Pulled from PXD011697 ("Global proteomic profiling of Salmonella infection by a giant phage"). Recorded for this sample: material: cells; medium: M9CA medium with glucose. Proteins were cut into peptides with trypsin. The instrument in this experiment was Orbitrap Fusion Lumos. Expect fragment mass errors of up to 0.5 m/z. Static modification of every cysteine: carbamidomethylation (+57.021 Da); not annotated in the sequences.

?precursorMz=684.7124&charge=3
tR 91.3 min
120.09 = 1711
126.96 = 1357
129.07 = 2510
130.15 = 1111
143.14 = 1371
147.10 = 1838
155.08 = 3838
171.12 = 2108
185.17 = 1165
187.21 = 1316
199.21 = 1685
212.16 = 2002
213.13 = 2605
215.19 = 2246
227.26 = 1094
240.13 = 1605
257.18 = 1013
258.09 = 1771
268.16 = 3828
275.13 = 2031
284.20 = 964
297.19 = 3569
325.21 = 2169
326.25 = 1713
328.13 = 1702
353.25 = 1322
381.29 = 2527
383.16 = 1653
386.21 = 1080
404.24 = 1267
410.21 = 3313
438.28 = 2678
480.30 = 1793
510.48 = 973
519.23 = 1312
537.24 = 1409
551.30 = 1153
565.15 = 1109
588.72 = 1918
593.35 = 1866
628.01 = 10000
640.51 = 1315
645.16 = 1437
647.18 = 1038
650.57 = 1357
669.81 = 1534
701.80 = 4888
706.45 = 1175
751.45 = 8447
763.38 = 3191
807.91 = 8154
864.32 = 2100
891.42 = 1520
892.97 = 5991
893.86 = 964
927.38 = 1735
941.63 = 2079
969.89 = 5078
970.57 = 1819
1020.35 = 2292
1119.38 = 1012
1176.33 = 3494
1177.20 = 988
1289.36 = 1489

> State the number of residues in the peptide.
Residue count: 19.

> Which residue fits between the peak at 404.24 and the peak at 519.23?
The distance between the peaks is 114.99, which fits the residue mass of aspartate (D), 115.03.

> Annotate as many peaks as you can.
- 147.10: y1 +K
- 275.13: y2 +Q
- 404.24: y3 +E
- 519.23: y4 +D
- 763.38: y6 +ED
- 891.42: y7 +K
- 1020.35: y8 +E
- 1119.38: y9 +V
- 588.72: y10^2 +G
- 701.80: y12^2 +LL
- 751.45: y13^2 +V
- 807.91: y14^2 +L
- 892.97: y16^2 +GL
- 941.63: y17^2 +P
- 628.01: y17^3
- 969.89: y18^2 +G
- 647.18: y18^3
- 171.12: b2 +IG
- 268.16: b3 +P
- 325.21: b4 +G
- 438.28: b5 +L
- 129.07: y1-H2O
- 257.18: y2-H2O
- 258.09: y2-NH3
- 386.21: y3-H2O
- 143.14: a2
- 240.13: a3
- 297.19: a4
- 551.30: b6 or y9-H2O^2
- 645.16: y11^2 or b13^2

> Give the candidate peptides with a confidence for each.
IGPGLLVLLGVEKEDDEQK
Probability: 99%